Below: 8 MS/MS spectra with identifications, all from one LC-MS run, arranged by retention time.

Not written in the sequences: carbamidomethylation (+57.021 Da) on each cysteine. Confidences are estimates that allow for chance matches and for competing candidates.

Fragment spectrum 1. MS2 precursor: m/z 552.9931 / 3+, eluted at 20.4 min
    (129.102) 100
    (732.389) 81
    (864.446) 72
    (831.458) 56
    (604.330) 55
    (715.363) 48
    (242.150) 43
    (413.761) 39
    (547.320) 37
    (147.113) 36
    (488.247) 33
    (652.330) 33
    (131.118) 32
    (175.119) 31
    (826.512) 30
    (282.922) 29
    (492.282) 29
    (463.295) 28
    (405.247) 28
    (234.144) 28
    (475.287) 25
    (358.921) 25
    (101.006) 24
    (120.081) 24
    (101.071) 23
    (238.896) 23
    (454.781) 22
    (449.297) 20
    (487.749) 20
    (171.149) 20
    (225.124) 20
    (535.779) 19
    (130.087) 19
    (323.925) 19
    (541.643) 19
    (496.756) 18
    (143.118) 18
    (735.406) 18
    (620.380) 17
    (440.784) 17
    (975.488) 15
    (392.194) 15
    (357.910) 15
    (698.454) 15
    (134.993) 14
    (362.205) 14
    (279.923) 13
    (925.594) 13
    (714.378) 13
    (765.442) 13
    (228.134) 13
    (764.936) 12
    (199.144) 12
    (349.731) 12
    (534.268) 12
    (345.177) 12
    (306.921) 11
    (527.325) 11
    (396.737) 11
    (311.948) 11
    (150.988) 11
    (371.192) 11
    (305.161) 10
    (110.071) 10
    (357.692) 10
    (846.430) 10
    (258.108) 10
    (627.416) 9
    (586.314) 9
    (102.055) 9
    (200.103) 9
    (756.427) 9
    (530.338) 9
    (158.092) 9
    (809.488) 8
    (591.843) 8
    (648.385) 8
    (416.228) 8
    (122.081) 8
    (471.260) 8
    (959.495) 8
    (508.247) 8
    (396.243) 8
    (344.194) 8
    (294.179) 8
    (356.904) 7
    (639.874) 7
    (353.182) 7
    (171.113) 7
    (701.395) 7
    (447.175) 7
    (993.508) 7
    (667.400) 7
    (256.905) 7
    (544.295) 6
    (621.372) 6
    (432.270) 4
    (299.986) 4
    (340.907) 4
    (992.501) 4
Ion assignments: 147.113 -> y1+ +K | 234.144 -> y2+ +S | 362.205 -> y3+ +Q | 475.287 -> y4+ +L | 604.330 -> y5+ +E | 732.389 -> y6+ +Q | 831.458 -> y7+ +V | 416.228 -> y7++ | 764.936 -> y13++ | 129.102 -> b2++ +KK | 627.416 -> b5+ +KLE | 698.454 -> b6+ +A | 349.731 -> b6++ | 826.512 -> b7+ +Q | 413.761 -> b7++ | 925.594 -> b8+ +V | 463.295 -> b8++ | 527.325 -> b9++ +Q | 591.843 -> b10++ +E | 648.385 -> b11++ +L | 130.087 -> y1-NH3+ | 344.194 -> y3-H2O+ | 345.177 -> y3-NH3+ | 586.314 -> y5-H2O+ | 714.378 -> y6-H2O+ | 715.363 -> y6-NH3+ | 357.692 -> y6-H2O++ | 471.260 -> y8-H2O++ | 756.427 -> y13-NH3++ | 809.488 -> b7-NH3+ | 405.247 -> b7-NH3++ | 454.781 -> b8-NH3++ | 639.874 -> b11-NH3++ | 547.320 -> parent-NH3+++ | 200.103 -> int AQ | 228.134 -> int QV | 242.150 -> int LQ | 258.108 -> int QE | 353.182 -> int QEL-H2O | 371.192 -> int QEL | 101.071 -> Imm-Q | 102.055 -> Imm-E | 765.442 -> y13++ 13C
Top hit: KKKLEAQVQELQSK - 0.99
Molecular formula: C72H129N21O23
Precursor neutral mass: 1655.957 Da
Residues the ladder does not order: K3-E5

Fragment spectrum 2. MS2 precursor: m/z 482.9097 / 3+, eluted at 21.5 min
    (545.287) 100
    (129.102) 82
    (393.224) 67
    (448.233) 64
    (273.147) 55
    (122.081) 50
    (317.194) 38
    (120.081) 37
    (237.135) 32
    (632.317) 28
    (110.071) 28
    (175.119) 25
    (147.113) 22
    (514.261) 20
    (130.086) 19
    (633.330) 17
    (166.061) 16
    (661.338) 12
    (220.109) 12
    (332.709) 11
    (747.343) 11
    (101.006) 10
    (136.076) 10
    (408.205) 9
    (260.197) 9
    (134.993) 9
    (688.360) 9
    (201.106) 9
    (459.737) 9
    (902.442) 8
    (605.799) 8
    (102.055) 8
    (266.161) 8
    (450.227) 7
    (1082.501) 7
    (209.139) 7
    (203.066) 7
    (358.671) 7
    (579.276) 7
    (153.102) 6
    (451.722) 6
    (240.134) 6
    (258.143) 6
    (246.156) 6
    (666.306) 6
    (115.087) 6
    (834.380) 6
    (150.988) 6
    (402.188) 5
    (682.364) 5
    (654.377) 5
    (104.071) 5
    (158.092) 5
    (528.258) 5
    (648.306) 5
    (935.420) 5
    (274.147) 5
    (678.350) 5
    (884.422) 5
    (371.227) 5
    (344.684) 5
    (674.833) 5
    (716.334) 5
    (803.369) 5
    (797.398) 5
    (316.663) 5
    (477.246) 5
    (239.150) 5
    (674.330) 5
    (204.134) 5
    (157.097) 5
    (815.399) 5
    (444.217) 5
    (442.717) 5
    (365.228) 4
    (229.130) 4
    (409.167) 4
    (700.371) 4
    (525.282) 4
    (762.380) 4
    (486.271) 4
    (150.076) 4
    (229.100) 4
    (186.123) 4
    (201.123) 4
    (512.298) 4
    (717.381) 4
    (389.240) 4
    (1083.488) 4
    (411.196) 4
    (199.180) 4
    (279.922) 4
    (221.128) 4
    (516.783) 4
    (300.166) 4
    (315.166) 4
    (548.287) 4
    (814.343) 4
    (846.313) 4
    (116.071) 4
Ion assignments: 175.119 -> y1+ +R | 246.156 -> y2+ +A | 317.194 -> y3+ +A | 448.233 -> y4+ +M | 545.287 -> y5+ +P | 273.147 -> y5++ | 632.317 -> y6+ +S | 316.663 -> y6++ | 747.343 -> y7+ +D | 834.380 -> y8+ +S | 935.420 -> y9+ +T | 1082.501 -> y10+ +F | 605.799 -> y11++ +K | 674.330 -> y12++ +H | 237.135 -> b2+ +VH | 365.228 -> b3+ +K | 512.298 -> b4+ +F | 700.371 -> b6+ +TS | 815.399 -> b7+ +D | 408.205 -> b7++ | 902.442 -> b8+ +S | 451.722 -> b8++ | 158.092 -> y1-NH3+ | 229.130 -> y2-NH3+ | 300.166 -> y3-NH3+ | 528.258 -> y5-NH3+ | 682.364 -> b6-H2O+ | 797.398 -> b7-H2O+ | 884.422 -> b8-H2O+ | 442.717 -> b8-H2O++ | 209.139 -> a2+ | 201.106 -> int PM-CO | 203.066 -> int SD | 229.100 -> int PM | 266.161 -> int HK | 110.071 -> Imm-H | 120.081 -> Imm-F | 674.833 -> y12++ 13C
Top hit: VHKFTSDSPMAAR - 0.99
Molecular formula: C62H99N19O19S
Precursor neutral mass: 1445.707 Da
Residues the ladder does not order: none

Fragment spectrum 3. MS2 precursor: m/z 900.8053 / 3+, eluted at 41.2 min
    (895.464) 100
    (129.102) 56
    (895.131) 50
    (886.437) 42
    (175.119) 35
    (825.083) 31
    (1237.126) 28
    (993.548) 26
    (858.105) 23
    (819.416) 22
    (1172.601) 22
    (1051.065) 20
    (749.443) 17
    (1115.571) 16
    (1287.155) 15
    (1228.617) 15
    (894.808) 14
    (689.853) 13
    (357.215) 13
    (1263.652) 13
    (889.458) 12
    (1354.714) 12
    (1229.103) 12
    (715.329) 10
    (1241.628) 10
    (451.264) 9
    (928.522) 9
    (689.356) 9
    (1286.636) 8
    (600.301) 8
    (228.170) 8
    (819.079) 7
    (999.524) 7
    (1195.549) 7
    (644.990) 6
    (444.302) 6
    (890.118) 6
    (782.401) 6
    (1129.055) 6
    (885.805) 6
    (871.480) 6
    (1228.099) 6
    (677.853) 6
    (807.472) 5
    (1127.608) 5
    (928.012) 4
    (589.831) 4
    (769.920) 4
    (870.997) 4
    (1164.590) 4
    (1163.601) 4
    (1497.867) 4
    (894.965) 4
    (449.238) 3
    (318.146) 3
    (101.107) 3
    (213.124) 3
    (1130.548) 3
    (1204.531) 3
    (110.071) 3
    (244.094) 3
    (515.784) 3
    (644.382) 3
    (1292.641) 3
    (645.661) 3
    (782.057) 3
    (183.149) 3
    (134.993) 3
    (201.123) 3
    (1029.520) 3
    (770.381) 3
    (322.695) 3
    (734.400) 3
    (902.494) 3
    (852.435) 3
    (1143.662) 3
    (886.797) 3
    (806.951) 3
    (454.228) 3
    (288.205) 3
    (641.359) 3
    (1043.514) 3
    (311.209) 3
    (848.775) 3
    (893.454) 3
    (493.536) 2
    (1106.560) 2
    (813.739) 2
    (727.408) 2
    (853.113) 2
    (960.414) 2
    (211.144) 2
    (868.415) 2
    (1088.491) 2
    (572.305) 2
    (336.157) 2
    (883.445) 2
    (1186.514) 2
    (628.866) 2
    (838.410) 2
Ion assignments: 175.119 -> y1+ +R | 444.302 -> y3+ +LR | 644.382 -> y5+ +AE | 322.695 -> y5++ | 451.264 -> y7++ +KE | 515.784 -> y8++ +E | 1143.662 -> y9+ +L | 628.866 -> y10++ +L | 1497.867 -> y12+ +QI | 749.443 -> y12++ | 806.951 -> y13++ +D | 870.997 -> y14++ +K | 928.012 -> y15++ +N | 993.548 -> y16++ +M | 1051.065 -> y17++ +D | 1115.571 -> y18++ +E | 1172.601 -> y19++ +N | 1237.126 -> y20++ +E | 825.083 -> y20+++ | 1286.636 -> y21++ +V | 858.105 -> y21+++ | 228.170 -> b2+ +KV | 357.215 -> b3+ +E | 600.301 -> b5+ +NE | 715.329 -> b6+ +D | 960.414 -> b8+ +MN | 1088.491 -> b9+ +K | 1129.055 -> b19++ | 1263.652 -> b21++ +LR | 1106.560 -> y18-H2O++ | 1163.601 -> y19-H2O++ | 1228.099 -> y20-H2O++ | 1228.617 -> y20-NH3++ | 211.144 -> b2-NH3+ | 454.228 -> b4-NH3+ | 1186.514 -> b10-NH3+ | 770.381 -> b13-H2O++ | 101.107 -> a1+ | 572.305 -> a5+ | 894.808 -> parent-H2O+++ | 895.131 -> parent-NH3+++ | 244.094 -> int EN | 895.464 -> parent-NH3+++ 13C
Top hit: KVENEDMNKDQILLEKEAELRR - 0.99
Molecular formula: C113H194N34O40S
Precursor neutral mass: 2699.394 Da
Residues the ladder does not order: Q11-I12, K16-E17, A18-E19, L20-R21

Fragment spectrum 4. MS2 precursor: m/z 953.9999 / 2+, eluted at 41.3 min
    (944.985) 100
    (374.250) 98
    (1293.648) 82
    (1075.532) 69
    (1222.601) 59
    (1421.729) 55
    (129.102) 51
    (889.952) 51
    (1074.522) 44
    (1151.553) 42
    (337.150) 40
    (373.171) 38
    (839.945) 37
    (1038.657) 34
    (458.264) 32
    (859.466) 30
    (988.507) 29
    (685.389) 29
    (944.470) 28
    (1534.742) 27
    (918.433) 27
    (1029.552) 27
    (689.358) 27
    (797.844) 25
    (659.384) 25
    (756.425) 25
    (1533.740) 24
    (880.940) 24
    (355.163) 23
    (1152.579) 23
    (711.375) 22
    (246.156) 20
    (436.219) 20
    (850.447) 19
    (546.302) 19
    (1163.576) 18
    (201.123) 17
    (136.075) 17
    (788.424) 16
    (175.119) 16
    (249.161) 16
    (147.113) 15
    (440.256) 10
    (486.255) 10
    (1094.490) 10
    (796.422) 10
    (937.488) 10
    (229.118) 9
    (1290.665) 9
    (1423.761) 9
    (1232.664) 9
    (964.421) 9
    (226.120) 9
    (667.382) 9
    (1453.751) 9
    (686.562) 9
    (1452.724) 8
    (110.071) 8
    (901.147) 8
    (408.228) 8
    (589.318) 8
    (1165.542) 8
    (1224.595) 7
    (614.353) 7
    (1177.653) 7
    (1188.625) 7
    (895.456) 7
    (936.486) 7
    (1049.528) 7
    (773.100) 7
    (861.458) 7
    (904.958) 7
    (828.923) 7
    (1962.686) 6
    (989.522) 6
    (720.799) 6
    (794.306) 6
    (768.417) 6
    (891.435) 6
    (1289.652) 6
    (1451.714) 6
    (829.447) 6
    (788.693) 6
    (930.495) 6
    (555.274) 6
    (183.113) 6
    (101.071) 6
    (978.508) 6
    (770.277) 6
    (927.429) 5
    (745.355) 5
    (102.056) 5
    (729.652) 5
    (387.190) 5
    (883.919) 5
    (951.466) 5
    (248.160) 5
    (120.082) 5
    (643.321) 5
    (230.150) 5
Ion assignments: 147.113 -> y1+ +K | 374.250 -> y3+ +AR | 546.302 -> y5+ +GD | 659.384 -> y6+ +L | 788.424 -> y7+ +E | 859.466 -> y8+ +A | 988.507 -> y9+ +E | 1151.553 -> y10+ +Y | 1222.601 -> y11+ +A | 1293.648 -> y12+ +A | 1421.729 -> y13+ +K | 711.375 -> y13++ | 796.422 -> y15++ +GI | 839.945 -> y16++ +S | 229.118 -> b2+ +EV | 373.171 -> b4+ +SG | 486.255 -> b5+ +I | 614.353 -> b6+ +K | 685.389 -> b7+ +A | 756.425 -> b8+ +A | 1533.740 -> b15+ | 880.940 -> b17++ +AR | 129.102 -> y1-H2O+ | 355.163 -> b4-H2O+ | 667.382 -> b7-H2O+ | 102.056 -> a1+ | 201.123 -> a2+ | 458.264 -> a5+ | 944.985 -> parent-H2O++ | 136.075 -> Imm-Y | 1534.742 -> b15+ 13C
Top hit: EVSGIKAAYEAELGDARK - 0.99
Molecular formula: C82H135N23O29
Precursor neutral mass: 1905.985 Da
Residues the ladder does not order: E1-V2, G14-D15, A16-R17

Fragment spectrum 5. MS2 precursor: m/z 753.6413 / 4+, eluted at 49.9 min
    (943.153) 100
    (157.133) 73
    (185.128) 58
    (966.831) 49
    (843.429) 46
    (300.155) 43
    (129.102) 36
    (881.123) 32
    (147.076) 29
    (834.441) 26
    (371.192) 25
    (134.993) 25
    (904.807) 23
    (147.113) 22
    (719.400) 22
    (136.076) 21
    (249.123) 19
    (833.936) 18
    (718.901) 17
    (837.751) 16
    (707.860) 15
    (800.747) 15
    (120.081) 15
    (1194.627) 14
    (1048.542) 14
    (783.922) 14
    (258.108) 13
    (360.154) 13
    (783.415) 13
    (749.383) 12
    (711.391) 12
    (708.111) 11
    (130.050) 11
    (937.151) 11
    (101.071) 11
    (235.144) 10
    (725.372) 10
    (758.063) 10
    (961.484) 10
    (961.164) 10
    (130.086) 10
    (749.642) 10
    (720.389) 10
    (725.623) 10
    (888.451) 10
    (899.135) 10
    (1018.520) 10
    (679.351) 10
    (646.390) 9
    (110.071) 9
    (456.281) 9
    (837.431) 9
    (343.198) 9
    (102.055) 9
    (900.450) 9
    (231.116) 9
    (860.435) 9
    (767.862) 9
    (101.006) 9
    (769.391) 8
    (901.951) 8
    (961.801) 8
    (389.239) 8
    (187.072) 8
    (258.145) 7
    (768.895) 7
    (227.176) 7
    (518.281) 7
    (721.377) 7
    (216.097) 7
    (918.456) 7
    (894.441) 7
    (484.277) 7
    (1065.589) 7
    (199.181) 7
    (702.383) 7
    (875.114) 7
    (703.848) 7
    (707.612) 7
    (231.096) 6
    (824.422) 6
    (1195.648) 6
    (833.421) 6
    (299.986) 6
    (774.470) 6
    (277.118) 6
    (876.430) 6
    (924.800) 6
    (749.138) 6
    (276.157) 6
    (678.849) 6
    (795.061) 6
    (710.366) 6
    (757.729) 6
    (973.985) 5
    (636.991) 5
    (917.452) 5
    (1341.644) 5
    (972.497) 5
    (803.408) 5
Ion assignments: 147.113 -> y1+ +K | 276.157 -> y2+ +E | 389.239 -> y3+ +L | 518.281 -> y4+ +E | 774.470 -> y6+ +KK | 1065.589 -> y8+ +QY | 1194.627 -> y9+ +E | 711.391 -> y11++ +QV | 768.895 -> y12++ +D | 833.421 -> y13++ +E | 901.951 -> y14++ +H | 757.729 -> y18+++ | 800.747 -> y19+++ +E | 843.429 -> y20+++ +Q | 881.123 -> y21+++ +L | 904.807 -> y22+++ +A | 678.849 -> y22++++ | 943.153 -> y23+++ +D | 707.612 -> y23++++ | 966.831 -> y24+++ +A | 725.372 -> y24++++ | 185.128 -> b2+ +LA | 300.155 -> b3+ +D | 371.192 -> b4+ +A | 484.277 -> b5+ +L | 973.985 -> b17++ | 875.114 -> b22+++ | 129.102 -> y1-H2O+ | 130.086 -> y1-NH3+ | 258.145 -> y2-H2O+ | 702.383 -> y11-H2O++ | 824.422 -> y13-H2O++ | 837.431 -> b8-NH3+ | 900.450 -> b16-H2O++ | 157.133 -> a2+ | 343.198 -> a4+ | 456.281 -> a5+ | 749.138 -> parent-H2O++++ | 749.383 -> parent-NH3++++ | 187.072 -> int AD | 258.108 -> int QE | 101.071 -> Imm-Q | 102.055 -> Imm-E | 110.071 -> Imm-H | 136.076 -> Imm-Y | 707.860 -> y23++++ 13C | 708.111 -> y23++++ 13C2 | 725.623 -> y24++++ 13C | 758.063 -> y18+++ 13C | 769.391 -> y12++ 13C
Top hit: LADALQELRAQHEDQVEQYKKELEK - 0.99
Molecular formula: C130H211N37O45
Precursor neutral mass: 3010.536 Da
Residues the ladder does not order: L8-Q11, Q15-V16, Q18-Y19

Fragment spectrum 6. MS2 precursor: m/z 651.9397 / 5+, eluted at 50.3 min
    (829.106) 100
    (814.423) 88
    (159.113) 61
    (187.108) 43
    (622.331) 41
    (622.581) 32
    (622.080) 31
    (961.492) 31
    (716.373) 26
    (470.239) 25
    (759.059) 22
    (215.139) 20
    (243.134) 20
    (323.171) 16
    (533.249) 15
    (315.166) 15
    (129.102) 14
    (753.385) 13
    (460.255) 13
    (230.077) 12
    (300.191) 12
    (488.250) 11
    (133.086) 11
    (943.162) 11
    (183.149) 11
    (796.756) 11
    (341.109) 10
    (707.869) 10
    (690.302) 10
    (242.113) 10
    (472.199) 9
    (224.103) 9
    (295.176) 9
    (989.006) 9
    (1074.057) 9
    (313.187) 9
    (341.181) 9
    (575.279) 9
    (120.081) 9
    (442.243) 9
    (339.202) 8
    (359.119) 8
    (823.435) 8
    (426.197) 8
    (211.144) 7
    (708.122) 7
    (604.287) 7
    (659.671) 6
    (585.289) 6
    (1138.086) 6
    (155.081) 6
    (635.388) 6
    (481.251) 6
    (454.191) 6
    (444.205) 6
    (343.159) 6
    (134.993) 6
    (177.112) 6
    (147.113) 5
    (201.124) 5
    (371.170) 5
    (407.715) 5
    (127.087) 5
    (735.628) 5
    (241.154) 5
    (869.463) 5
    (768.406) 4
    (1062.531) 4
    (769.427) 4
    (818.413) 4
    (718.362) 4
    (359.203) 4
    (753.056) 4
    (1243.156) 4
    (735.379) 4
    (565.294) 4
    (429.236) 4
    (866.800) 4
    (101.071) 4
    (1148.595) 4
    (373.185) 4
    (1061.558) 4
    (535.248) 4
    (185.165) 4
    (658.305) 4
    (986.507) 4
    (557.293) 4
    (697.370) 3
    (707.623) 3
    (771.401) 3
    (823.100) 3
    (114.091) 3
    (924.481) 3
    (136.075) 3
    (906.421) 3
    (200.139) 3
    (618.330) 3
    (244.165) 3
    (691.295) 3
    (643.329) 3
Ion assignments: 359.203 -> y3+ +SPR | 488.250 -> y4+ +E | 575.279 -> y5+ +S | 690.302 -> y6+ +D | 989.006 -> y19++ | 659.671 -> y19+++ | 697.370 -> y20+++ +L | 1074.057 -> y21++ +G | 716.373 -> y21+++ | 1138.086 -> y22++ +Q | 759.059 -> y22+++ | 796.756 -> y23+++ +L | 1243.156 -> y24++ +P | 829.106 -> y24+++ | 866.800 -> y25+++ +I | 943.162 -> y28+++ +GGD | 187.108 -> b2+ +SV | 300.191 -> b3+ +L | 429.236 -> b4+ +E | 658.305 -> b7+ +GGD | 470.239 -> y4-H2O+ | 753.385 -> b8-H2O+ | 1148.595 -> b12-H2O+ | 159.113 -> a2+ | 230.077 -> int GGD | 315.166 -> int GLSG | 339.202 -> int PLQ | 343.159 -> int GGDI | 359.119 -> int EGGD | 101.071 -> Imm-Q
Top hit: SVLEGGDIPLQGLSGLKRPSSSASTKDSESPR - 0.90
Molecular formula: C136H231N41O51
Precursor neutral mass: 3254.662 Da
Residues the ladder does not order: S1-V2, G5-D7, S14-K26, S30-R32

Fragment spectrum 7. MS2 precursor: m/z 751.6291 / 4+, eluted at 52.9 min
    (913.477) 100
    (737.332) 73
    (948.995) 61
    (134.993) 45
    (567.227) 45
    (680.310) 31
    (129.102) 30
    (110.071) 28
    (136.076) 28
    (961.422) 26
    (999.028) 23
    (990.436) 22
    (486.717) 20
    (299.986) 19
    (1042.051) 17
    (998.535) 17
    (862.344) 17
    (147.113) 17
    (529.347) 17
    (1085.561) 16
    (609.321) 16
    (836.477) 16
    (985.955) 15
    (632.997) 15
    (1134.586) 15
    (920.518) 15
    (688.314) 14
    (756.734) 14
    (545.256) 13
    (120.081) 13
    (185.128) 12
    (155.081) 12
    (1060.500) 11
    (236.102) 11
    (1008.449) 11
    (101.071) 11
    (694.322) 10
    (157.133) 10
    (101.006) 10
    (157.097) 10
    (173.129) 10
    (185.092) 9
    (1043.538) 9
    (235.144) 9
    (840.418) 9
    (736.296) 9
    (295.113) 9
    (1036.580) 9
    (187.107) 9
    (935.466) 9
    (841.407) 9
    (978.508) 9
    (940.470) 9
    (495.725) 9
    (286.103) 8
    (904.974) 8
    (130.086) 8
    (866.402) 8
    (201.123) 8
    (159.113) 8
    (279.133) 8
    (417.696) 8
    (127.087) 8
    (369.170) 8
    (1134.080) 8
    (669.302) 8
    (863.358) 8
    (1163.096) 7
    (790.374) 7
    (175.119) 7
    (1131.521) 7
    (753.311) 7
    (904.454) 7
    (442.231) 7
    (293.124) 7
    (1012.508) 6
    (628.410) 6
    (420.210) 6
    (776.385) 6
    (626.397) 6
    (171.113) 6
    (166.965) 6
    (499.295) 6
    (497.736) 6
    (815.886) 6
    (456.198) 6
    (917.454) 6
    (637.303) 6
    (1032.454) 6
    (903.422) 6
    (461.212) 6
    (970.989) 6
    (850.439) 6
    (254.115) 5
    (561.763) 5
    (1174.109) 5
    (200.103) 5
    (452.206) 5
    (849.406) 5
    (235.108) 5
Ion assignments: 147.113 -> y1+ +K | 626.397 -> y5+ | 913.477 -> y15++ | 609.321 -> y15+++ | 948.995 -> y16++ +A | 632.997 -> y16+++ | 998.535 -> y17++ +V | 1042.051 -> y18++ +S | 1085.561 -> y19++ +S | 1134.080 -> y20++ +P | 295.113 -> b3+ +(+43.01)-GGH | 567.227 -> b6+ +SGQ | 680.310 -> b7+ +L | 737.332 -> b8+ +G | 369.170 -> b8++ | 417.696 -> b9++ +P | 461.212 -> b10++ +S | 1008.449 -> b11+ +S | 129.102 -> y1-H2O+ | 130.086 -> y1-NH3+ | 452.206 -> b10-H2O++ | 990.436 -> b11-H2O+ | 495.725 -> b11-H2O++ | 545.256 -> b12-H2O++ | 127.087 -> int GP-CO | 155.081 -> int GP | 157.097 -> int PS-CO | 159.113 -> int SV-CO | 171.113 -> int LG | 185.092 -> int PS | 187.107 -> int SV | 235.108 -> int SF | 442.231 -> int PSSVA | 101.071 -> Imm-Q | 110.071 -> Imm-H | 120.081 -> Imm-F | 999.028 -> y17++ 13C | 1134.586 -> y20++ 13C
Top hit: (+43.01)-GGHSGQLGPSSVAPSFRPEDELEHLTKK - 0.90
Molecular formula: C129H203N39O44
Precursor neutral mass: 3002.487 Da
Residues the ladder does not order: G1-H3, S4-Q6, P14-E23, H24-K27

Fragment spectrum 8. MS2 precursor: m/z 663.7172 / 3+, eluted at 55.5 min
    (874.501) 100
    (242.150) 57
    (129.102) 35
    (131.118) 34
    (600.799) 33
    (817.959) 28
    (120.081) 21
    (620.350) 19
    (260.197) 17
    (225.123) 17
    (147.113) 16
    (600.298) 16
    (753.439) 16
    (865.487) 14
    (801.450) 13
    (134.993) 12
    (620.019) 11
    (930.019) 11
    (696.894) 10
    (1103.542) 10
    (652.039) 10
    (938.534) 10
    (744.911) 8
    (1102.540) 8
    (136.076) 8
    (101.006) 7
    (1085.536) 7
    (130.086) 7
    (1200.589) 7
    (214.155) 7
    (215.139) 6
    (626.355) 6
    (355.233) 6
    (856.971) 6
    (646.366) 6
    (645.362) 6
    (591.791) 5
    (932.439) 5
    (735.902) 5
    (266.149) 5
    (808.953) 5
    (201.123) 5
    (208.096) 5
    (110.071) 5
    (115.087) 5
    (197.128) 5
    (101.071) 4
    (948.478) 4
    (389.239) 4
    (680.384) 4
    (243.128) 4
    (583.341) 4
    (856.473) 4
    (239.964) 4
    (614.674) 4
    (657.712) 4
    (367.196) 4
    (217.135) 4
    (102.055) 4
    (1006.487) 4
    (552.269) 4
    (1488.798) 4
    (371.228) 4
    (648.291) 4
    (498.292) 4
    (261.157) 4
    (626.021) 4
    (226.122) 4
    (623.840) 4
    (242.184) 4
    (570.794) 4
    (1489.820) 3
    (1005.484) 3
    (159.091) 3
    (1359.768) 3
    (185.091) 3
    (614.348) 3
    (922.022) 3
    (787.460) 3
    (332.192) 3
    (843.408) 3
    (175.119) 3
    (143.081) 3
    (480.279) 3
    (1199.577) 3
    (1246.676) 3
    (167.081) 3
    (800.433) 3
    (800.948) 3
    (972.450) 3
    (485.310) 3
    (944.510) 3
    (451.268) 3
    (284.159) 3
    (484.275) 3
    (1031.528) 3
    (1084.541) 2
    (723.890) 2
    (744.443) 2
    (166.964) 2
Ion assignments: 147.113 -> y1+ +K | 260.197 -> y2+ +L | 389.239 -> y3+ +E | 696.894 -> y11++ | 753.439 -> y12++ +L | 817.959 -> y13++ +E | 874.501 -> y14++ +L | 938.534 -> y15++ +Q | 626.021 -> y15+++ | 242.150 -> b2+ +LQ | 355.233 -> b3+ +L | 484.275 -> b4+ +E | 800.948 -> b13++ | 865.487 -> b14++ +E | 922.022 -> b15++ +L | 129.102 -> y1-H2O+ | 130.086 -> y1-NH3+ | 242.184 -> y2-H2O+ | 371.228 -> y3-H2O+ | 808.953 -> y13-H2O++ | 930.019 -> y15-NH3++ | 225.123 -> b2-NH3+ | 856.473 -> b14-H2O++ | 856.971 -> b14-NH3++ | 214.155 -> a2+ | 657.712 -> parent-H2O+++ | 201.123 -> int LS | 101.071 -> Imm-Q | 102.055 -> Imm-E | 120.081 -> Imm-F | 626.355 -> y15+++ 13C
Top hit: LQLELSKVREEFKELK - 0.99
Molecular formula: C90H153N23O27
Precursor neutral mass: 1988.130 Da
Residues the ladder does not order: S6-K13

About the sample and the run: Source species: Homo sapiens. Experimental condition: run type: fraction series; material: ureter tissue; clinical group: healthy; extract: whole tissue protein extract, OFFGel isoelectric focusing prefractionation, tryptic digest; method: Q Exactive, 120 min reversed-phase gradient, DDA; fraction: OFFGel fraction 7. Proteolysis: trypsin. Peptide fragmentation: HCD.